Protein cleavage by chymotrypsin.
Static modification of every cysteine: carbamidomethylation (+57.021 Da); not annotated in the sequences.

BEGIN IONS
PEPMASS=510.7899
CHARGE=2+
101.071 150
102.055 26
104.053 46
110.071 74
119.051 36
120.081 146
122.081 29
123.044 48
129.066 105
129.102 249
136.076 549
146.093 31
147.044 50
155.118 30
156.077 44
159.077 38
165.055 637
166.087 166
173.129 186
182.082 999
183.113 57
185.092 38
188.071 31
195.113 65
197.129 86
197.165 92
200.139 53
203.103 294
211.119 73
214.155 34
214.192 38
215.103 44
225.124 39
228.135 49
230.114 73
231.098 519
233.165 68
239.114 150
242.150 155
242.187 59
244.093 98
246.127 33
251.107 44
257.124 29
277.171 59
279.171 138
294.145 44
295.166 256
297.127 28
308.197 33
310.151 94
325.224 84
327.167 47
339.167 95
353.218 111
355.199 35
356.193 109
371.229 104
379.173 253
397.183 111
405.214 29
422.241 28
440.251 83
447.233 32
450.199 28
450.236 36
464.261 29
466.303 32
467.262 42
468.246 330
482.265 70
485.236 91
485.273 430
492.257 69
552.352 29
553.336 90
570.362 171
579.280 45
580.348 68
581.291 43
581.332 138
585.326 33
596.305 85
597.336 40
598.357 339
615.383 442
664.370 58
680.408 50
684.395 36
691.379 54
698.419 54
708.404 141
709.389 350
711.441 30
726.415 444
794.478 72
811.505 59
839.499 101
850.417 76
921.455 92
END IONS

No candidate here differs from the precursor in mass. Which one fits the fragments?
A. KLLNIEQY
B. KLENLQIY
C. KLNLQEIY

Result: B, KLENLQIY.

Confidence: very high
Ion assignments:
* 101.071 = imm. Q
* 102.055 = imm. E
* 136.076 = imm. Y
* 182.082 = y1
* 214.192 = a2
* 242.187 = b2
* 295.166 = y2
* 353.218 = b3-18
* 355.199 = b6-17^2
* 356.193 = internal NLQ
* 371.229 = b3
* 405.214 = y3-18
* 467.262 = b4-18
* 468.246 = b4-17
* 485.236 = internal ENLQ
* 485.273 = b4
* 570.362 = a5
* 580.348 = b5-18
* 581.332 = b5-17
* 598.357 = b5
* 698.419 = a6
* 708.404 = b6-18
* 709.389 = b6-17
* 726.415 = b6
* 811.505 = a7
* 839.499 = b7